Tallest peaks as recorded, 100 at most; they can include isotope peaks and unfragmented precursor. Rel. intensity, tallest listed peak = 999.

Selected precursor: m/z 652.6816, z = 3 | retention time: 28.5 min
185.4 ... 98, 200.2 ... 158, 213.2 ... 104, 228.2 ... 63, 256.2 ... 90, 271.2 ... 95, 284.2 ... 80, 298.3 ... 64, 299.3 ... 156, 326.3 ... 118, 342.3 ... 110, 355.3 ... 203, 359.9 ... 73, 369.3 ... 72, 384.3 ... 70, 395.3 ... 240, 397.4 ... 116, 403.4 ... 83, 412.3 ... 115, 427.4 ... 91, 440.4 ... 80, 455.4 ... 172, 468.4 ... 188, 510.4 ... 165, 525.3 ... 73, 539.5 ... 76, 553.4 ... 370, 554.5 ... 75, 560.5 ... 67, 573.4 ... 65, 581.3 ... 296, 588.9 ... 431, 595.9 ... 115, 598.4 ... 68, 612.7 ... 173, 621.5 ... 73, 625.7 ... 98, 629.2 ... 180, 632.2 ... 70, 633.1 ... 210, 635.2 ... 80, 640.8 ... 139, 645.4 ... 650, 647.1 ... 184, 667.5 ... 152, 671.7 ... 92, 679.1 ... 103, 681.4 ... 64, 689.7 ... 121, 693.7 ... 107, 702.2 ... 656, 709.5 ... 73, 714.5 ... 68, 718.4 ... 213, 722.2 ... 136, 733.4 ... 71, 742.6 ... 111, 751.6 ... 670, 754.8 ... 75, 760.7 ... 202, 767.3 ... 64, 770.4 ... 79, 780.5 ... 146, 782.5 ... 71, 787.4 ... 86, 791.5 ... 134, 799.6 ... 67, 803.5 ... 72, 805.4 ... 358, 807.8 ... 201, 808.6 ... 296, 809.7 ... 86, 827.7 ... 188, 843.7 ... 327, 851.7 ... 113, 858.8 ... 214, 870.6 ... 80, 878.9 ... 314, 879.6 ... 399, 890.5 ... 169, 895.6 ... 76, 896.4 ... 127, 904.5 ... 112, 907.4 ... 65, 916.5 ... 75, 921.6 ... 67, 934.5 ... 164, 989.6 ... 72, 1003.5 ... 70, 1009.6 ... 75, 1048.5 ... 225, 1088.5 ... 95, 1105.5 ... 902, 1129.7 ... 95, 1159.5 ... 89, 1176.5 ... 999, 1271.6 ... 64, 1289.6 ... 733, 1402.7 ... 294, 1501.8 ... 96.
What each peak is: 395.3 y(3) +YGR; 510.4 y(4) +D; 581.3 y(5) +A; 718.4 y(6) +H; 359.9 y(6)²⁺; 805.4 y(7) +S; 403.4 y(7)²⁺; 934.5 y(8) +E; 1048.5 y(9) +N; 1105.5 y(10) +G; 553.4 y(10)²⁺; 1176.5 y(11) +A; 588.9 y(11)²⁺; 1289.6 y(12) +L; 645.4 y(12)²⁺; 1402.7 y(13) +I; 702.2 y(13)²⁺; 1501.8 y(14) +V; 751.6 y(14)²⁺; 807.8 y(15)²⁺ +I; 843.7 y(16)²⁺ +A; 878.9 y(17)²⁺ +A; 629.2 y(18)³⁺ +K; 200.2 b(2) +AK; 271.2 b(3) +A; 342.3 b(4) +A; 455.4 b(5) +I; 228.2 b(5)²⁺; 667.5 b(7) +VI; 780.5 b(8) +L; 851.7 b(9) +A; 787.4 y(7)-H2O; 916.5 y(8)-H2O; 1088.5 y(10)-NH3; 1159.5 y(11)-NH3; 1271.6 y(12)-H2O; 427.4 a(5); 647.1 precursor-H2O³⁺
Putative peptide: AKAAIVILAGNESHADYGR (almost certain, 99%)
Formula: C85H138N26O27 | Calculated monoisotopic mass: 1955.0225 Da | Backbone bonds with an ion: 16 of 18 | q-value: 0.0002 | Order not fixed by the main ion series: Y17-R19

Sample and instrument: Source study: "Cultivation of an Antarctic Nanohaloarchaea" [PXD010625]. The study cultivates the Antarctic nanohaloarchaeon Candidatus Nanohaloarchaeum antarcticus and shows it depends on the haloarchaeal host Halorubrum lacusprofundi. Proteomics of an enrichment co-culture rich in the nanohaloarchaeon assessed its metabolic pathways and the very large SPEARE protein. Protein from one culture was separated by gel electrophoresis into molecular-weight slices, and each slice was analysed. The sample: run type: fraction series; organism: Candidatus Nanohaloarchaeum antarcticus with Halorubrum lacusprofundi (enrichment co-culture); material: cells (whole cell protein extract); extract: SDS-PAGE gel slice, in-gel trypsin digest; fraction: gel slice below 52 kDa. Proteolysis: trypsin. The peptides were measured on Orbitrap Fusion Lumos. Fragment m/z values are accurate only to about 0.5.